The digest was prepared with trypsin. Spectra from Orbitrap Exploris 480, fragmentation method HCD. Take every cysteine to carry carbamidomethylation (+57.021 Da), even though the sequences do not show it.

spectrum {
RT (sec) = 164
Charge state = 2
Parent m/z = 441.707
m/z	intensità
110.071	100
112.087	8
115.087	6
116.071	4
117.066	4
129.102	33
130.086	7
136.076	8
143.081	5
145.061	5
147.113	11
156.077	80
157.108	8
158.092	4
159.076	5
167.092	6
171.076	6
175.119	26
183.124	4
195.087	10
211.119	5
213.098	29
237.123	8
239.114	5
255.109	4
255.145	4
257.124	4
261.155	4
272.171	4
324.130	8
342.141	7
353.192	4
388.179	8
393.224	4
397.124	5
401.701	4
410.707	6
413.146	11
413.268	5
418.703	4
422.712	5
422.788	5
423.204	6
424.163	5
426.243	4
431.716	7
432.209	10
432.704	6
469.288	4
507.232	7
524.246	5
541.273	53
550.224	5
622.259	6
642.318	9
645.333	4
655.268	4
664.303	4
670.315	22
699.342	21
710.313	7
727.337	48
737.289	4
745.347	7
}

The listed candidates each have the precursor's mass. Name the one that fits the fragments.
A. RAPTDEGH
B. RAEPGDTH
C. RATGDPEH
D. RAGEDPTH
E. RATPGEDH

RAPTDEGH, candidate A. b and y ions that find a matching peak: 8 for A, 4 for B, 3 for C, 4 for D and 4 for E.

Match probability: 0.99
Marked peaks:
110.07,immonium H
112.09,immonium R-NH3
156.08,y1
195.09,y2-H2O
211.12,b2-NH3
213.10,y2
324.13,y3-H2O
342.14,y3
426.24,b4
432.70,prec-H2O^2
524.25,b5-NH3
541.27,b5
642.32,a6
655.27,y6
670.32,b6
699.34,a7
710.31,b7-NH3
727.34,b7